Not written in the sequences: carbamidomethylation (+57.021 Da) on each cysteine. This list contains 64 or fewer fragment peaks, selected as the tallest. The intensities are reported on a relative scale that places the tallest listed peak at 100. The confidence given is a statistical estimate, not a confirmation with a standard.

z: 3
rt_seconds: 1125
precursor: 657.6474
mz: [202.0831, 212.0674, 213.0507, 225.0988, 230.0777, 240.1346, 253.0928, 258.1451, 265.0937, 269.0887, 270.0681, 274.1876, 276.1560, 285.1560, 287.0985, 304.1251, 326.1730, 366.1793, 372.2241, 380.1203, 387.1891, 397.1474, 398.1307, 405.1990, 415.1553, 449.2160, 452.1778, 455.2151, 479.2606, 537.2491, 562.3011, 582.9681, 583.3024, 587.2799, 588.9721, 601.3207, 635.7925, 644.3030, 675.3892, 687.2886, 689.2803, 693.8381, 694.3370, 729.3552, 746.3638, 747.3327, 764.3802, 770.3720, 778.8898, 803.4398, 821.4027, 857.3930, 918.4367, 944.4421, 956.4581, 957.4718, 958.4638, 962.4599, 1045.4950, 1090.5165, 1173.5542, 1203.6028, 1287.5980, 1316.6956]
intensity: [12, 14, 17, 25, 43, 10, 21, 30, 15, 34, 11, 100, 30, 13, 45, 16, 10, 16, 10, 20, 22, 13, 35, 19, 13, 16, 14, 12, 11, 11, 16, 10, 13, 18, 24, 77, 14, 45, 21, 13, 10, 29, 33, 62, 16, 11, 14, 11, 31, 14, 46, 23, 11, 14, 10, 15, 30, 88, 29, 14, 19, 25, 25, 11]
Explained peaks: y2 +EK = 276.16, y3 +E = 405.20, y5 +PV = 601.32, y6 +Y = 764.38, y7 +G = 821.40, y8 +H = 958.46, y9 +S = 1045.50, y11 +GA = 1173.55, y11++ = 587.28, y12 +N = 1287.60, y12++ = 644.30, y13++ +V = 693.84, y14++ +A = 729.36, y15++ +V = 778.89, b2 +DN = 230.08, b3 +G = 287.10, b4 +Q = 415.16, y2-H2O = 258.15, y3-H2O = 387.19, y12-NH3++ = 635.79, y15-NH3++ = 770.37, b2-H2O = 212.07, b2-NH3 = 213.05, b3-H2O = 269.09, b4-H2O = 397.15, b4-NH3 = 398.13, a2 = 202.08, internal-SH = 225.10, internal-GQV = 285.16, internal-PVE = 326.17, internal-PVEE = 455.22, y13++ iso1 = 694.34
Assignment: DNGQVAVNGASHGYPVEEK
Certainty: confident
Mods: none
Molecular formula: C83H127N25O31
Calculated monoisotopic mass: 1969.9130 Da
Error: +3.7 ppm
Share of listed intensity explained: 58%
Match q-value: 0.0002
Organism: Galleria mellonella
Measured neutral mass: 1969.920 Da
Residues the ladder does not order: D1-N2, G9-A10, P15-V16, E18-K19

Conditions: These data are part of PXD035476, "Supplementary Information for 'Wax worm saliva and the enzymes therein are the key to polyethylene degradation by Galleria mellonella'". The origin of the sample is Galleria mellonella. Recorded for this sample: material: saliva; time: larva; medium: beeswax. The proteins were cleaved with trypsin. Instrument = Q Exactive HF.